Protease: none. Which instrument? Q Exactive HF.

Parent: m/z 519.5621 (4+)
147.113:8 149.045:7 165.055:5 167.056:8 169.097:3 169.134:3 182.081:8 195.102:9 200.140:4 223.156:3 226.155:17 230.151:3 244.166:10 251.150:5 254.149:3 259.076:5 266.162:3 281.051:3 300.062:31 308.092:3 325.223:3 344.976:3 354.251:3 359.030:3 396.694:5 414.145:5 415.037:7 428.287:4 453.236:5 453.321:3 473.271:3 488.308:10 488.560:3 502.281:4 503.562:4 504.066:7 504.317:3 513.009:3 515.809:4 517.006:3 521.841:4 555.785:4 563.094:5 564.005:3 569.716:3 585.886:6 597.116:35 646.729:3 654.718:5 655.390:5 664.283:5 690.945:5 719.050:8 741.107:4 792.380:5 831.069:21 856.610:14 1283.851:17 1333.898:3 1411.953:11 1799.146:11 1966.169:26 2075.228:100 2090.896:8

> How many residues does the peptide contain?
It contains 17 residues.

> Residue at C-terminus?
Leucine or isoleucine, symbol L/I.

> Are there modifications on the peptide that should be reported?
Yes, list oxidation on M1.

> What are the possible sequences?
M(+15.99)EHIHKLKADKARKKLL - 99%

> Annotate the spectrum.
[(259.076, "b2-H2O"), (396.694, "b6^2"), (414.145, "b3"), (453.236, "b7^2"), (503.562, "parent-CH4SO^4"), (517.006, "y13^3"), (521.841, "y9^2"), (585.886, "y10^2"), (664.283, "b5"), (792.380, "b6"), (856.610, "y7"), (1283.851, "y11"), (1411.953, "y12"), (1799.146, "y15"), (2075.228, "parent")]

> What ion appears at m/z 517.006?
m/z 517.006 represents y13^3, namely the last 13 residues (HKLKADKARKKLL), charge 3+.

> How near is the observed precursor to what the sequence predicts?
The calculated m/z equals 519.5622; accordingly, the error equals -0.2 ppm.